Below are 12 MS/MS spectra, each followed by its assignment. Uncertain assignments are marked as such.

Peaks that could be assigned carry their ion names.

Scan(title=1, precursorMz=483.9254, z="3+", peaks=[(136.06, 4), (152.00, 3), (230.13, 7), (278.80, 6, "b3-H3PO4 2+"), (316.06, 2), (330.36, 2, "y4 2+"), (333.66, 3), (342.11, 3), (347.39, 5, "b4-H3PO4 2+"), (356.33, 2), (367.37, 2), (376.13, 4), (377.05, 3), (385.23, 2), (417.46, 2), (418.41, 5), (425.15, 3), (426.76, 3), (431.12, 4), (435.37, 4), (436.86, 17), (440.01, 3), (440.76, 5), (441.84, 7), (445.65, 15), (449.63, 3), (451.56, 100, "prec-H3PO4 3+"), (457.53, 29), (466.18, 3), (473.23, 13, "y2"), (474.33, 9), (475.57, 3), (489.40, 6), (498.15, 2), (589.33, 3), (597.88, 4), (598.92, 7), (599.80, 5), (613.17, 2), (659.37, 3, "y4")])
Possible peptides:
#1 [TMT6plex]-RTS[Phospho]HGEPK[TMT6plex] (medium)
#2 [TMT6plex]-RT[Phospho]SHGEPK[TMT6plex] (very low)
These differ only in where the modification sits.

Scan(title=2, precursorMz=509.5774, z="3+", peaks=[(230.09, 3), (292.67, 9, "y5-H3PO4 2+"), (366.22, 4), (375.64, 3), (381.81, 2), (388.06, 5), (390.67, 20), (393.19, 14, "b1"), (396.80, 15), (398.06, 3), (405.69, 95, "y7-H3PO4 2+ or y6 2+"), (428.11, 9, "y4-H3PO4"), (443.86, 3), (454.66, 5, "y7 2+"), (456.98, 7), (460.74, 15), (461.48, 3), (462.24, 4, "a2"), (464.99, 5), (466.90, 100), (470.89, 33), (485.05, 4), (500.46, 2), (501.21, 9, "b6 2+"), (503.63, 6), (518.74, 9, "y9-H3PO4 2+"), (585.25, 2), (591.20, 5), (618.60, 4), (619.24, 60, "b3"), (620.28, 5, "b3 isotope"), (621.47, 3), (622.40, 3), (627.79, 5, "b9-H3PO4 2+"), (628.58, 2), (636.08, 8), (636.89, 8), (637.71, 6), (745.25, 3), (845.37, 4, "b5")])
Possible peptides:
#1 [TMT6plex]-YPEPERPSS[Phospho]R (low)
#2 [TMT6plex]-YPEPERPS[Phospho]SR (low)
These differ only in where the modification sits.

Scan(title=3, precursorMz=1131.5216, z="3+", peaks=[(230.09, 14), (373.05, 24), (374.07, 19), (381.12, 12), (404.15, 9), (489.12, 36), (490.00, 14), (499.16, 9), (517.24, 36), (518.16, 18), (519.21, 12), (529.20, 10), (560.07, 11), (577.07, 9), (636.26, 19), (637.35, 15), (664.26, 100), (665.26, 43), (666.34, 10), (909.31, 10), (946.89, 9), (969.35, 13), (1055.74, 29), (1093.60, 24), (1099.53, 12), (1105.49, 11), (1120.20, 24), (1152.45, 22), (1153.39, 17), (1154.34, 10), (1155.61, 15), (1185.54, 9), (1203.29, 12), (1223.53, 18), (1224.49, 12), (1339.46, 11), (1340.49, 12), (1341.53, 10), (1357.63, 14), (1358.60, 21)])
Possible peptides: not identified

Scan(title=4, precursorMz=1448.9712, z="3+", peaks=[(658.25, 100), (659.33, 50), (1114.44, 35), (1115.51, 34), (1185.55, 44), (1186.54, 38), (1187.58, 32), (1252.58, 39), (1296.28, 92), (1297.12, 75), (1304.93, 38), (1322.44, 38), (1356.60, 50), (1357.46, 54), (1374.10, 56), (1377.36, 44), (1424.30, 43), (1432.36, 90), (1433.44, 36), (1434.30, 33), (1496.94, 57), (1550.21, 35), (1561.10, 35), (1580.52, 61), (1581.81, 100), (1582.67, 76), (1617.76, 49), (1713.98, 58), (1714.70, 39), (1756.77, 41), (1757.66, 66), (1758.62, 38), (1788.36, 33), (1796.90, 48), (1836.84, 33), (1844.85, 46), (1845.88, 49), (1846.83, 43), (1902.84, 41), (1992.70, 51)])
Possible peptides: not identified

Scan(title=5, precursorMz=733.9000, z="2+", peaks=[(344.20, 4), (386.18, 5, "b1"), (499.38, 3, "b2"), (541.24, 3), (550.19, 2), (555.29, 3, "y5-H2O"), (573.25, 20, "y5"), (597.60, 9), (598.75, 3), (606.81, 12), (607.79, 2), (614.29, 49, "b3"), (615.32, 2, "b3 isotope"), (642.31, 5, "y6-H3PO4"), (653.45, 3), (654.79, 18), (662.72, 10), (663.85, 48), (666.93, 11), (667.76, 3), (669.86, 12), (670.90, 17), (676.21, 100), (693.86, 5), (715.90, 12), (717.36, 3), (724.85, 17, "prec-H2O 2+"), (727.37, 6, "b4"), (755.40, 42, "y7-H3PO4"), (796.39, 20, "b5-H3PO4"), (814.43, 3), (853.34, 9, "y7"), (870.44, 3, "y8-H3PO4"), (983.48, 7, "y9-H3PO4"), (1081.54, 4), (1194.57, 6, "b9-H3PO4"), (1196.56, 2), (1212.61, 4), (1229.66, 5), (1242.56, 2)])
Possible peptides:
#1 [TMT6plex]-RIDIS[Phospho]PSTLR (low)
#2 [TMT6plex]-RIDISPS[Phospho]TLR (very low)
#3 [TMT6plex]-RIDISPST[Phospho]LR (very low)
These differ only in where the modification sits.

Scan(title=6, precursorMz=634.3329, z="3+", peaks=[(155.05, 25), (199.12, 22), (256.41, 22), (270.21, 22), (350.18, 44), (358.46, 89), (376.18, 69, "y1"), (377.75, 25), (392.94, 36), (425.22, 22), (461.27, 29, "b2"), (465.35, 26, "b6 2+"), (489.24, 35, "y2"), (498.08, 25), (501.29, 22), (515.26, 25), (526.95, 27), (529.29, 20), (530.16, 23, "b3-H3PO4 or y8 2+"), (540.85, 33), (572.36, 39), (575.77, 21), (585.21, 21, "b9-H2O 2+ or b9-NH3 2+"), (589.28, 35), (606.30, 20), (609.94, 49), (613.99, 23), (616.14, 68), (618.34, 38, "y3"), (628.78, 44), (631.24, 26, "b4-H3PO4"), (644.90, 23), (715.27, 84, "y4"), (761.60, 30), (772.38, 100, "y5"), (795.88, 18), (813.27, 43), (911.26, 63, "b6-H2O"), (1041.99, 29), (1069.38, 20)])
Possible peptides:
#1 [TMT6plex]-AC[Carbamidomethyl]S[Phospho]TLSLSGPELK[TMT6plex] (low)
#2 [TMT6plex]-AC[Carbamidomethyl]ST[Phospho]LSLSGPELK[TMT6plex] (very low)
#3 [TMT6plex]-AC[Carbamidomethyl]STLS[Phospho]LSGPELK[TMT6plex] (very low)
These differ only in where the modification sits.

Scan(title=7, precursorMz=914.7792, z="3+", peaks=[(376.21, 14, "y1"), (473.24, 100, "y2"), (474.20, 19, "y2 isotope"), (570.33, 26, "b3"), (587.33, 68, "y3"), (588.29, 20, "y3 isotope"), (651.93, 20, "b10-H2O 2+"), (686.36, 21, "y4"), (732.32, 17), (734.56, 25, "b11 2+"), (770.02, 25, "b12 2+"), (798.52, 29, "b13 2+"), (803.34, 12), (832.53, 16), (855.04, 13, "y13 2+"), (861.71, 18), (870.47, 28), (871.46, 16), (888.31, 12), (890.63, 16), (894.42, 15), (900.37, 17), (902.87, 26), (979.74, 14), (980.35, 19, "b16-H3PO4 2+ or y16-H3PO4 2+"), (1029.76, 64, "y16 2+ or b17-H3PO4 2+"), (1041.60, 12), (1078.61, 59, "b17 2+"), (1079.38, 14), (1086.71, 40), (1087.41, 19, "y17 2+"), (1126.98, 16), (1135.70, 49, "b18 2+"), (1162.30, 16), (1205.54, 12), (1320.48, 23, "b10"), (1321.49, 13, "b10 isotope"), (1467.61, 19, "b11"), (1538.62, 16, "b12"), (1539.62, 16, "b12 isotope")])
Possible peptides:
#1 [TMT6plex]-NLIDSM[Oxidation]DQSAFAGFS[Phospho]FVNPK[TMT6plex] (high)

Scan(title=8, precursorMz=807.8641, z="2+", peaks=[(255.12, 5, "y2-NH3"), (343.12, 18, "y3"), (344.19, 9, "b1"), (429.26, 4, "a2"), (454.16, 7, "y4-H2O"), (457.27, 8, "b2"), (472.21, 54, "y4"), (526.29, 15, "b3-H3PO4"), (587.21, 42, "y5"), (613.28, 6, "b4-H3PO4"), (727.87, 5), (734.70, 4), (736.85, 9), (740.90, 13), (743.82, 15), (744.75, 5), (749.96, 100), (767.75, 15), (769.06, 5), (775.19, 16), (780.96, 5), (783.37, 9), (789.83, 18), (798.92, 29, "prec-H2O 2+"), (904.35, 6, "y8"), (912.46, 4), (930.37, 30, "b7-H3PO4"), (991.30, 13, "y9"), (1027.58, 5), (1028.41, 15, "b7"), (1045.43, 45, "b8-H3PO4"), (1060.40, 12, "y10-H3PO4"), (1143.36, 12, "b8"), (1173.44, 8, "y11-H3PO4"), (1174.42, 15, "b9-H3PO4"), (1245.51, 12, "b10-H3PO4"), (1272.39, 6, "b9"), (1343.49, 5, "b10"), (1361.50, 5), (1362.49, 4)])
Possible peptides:
#1 [TMT6plex]-NLS[Phospho]STTDDEAPR (fairly high)
#2 [TMT6plex]-NLSS[Phospho]TTDDEAPR (very low)
These differ only in where the modification sits.

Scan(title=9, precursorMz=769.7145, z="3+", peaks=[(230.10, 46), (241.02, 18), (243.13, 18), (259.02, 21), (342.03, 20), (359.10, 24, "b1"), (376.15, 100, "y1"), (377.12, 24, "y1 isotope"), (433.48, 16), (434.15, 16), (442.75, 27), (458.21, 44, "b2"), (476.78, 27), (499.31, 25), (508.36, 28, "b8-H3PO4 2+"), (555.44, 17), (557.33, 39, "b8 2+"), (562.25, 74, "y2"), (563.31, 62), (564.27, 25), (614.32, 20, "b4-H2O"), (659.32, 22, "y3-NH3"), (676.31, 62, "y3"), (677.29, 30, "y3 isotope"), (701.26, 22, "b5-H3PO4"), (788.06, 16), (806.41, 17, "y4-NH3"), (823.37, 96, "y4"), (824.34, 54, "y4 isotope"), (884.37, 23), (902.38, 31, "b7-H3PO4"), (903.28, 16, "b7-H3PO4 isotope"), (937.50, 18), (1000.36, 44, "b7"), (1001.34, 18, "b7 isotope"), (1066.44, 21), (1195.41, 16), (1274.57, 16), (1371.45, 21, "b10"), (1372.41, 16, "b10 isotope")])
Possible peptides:
#1 [TMT6plex]-EVSSS[Phospho]SNLEEIFNWK[TMT6plex] (very low)
#2 [TMT6plex]-EVS[Phospho]SSSNLEEIFNWK[TMT6plex] (very low)
#3 [TMT6plex]-EVSS[Phospho]SSNLEEIFNWK[TMT6plex] (very low)
#4 [TMT6plex]-EVSSSS[Phospho]NLEEIFNWK[TMT6plex] (very low)
These differ only in where the modification sits.

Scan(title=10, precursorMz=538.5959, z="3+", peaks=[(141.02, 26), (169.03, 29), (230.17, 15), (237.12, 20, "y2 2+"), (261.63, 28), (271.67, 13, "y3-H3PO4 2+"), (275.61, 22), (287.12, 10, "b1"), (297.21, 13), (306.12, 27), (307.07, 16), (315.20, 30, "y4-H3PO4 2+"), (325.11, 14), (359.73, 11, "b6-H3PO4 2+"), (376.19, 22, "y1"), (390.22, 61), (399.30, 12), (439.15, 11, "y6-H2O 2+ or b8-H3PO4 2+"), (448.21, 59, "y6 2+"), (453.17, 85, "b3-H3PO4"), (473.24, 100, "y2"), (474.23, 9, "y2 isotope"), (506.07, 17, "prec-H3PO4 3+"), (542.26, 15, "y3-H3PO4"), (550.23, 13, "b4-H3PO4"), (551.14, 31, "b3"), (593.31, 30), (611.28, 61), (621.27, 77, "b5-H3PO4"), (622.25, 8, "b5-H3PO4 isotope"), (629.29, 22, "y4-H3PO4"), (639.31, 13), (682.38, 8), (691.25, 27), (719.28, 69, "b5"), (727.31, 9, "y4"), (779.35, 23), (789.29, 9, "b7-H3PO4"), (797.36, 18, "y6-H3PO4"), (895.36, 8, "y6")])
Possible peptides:
#1 [TMT6plex]-GPS[Phospho]PAPASS[Phospho]PK[TMT6plex] (high)

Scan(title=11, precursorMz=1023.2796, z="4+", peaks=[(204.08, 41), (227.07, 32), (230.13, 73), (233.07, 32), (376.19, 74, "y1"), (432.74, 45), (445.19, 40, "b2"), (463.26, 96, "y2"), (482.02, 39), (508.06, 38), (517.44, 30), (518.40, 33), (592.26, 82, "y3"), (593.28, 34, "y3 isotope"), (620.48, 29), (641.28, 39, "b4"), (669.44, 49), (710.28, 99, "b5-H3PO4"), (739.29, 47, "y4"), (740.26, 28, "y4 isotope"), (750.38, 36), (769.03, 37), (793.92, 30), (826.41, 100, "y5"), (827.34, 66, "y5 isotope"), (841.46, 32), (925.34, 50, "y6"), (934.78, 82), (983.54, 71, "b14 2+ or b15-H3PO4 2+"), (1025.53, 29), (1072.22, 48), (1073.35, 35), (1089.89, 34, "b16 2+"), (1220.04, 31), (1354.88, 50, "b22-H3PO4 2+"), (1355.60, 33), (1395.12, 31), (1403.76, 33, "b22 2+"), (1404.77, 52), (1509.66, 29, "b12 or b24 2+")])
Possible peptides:
#1 [TMT6plex]-NTPVS[Phospho]PGSTFPDVK[TMT6plex]PDLEDVDGVLFVSFESK[TMT6plex] (fairly high)

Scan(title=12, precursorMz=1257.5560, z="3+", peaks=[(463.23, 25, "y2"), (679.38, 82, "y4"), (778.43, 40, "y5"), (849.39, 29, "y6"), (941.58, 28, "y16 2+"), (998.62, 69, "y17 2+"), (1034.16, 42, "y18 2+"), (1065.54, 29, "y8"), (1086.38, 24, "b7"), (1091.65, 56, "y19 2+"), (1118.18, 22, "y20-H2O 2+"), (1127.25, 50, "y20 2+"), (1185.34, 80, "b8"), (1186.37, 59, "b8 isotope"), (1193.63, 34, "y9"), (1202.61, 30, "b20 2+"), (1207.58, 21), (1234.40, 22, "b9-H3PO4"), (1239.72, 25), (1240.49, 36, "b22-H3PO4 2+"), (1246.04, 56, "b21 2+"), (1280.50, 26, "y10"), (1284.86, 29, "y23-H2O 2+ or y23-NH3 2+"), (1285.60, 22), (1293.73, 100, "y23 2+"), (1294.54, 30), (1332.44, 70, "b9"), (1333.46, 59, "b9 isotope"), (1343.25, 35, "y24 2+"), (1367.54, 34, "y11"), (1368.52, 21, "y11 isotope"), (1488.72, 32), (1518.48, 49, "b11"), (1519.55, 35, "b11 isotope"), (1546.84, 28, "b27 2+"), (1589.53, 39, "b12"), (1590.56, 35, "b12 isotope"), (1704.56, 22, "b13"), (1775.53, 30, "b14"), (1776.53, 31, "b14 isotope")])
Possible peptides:
#1 [TMT6plex]-TTS[Phospho]EDNEVFGEADANQNNGTSSQDTAVTDSK[TMT6plex] (low)
#2 [TMT6plex]-TT[Phospho]SEDNEVFGEADANQNNGTSSQDTAVTDSK[TMT6plex] (very low)
#3 [TMT6plex]-T[Phospho]TSEDNEVFGEADANQNNGTSSQDTAVTDSK[TMT6plex] (very low)
These differ only in where the modification sits.

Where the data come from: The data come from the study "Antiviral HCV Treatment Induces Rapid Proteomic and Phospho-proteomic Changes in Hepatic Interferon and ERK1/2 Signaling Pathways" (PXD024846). The sample is from Homo sapiens. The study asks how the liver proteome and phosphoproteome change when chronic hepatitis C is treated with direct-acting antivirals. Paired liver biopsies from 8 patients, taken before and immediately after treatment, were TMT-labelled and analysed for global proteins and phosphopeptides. Note that the instrument was Orbitrap Fusion. Fragment masses are of low resolution, good to about 0.5 m/z.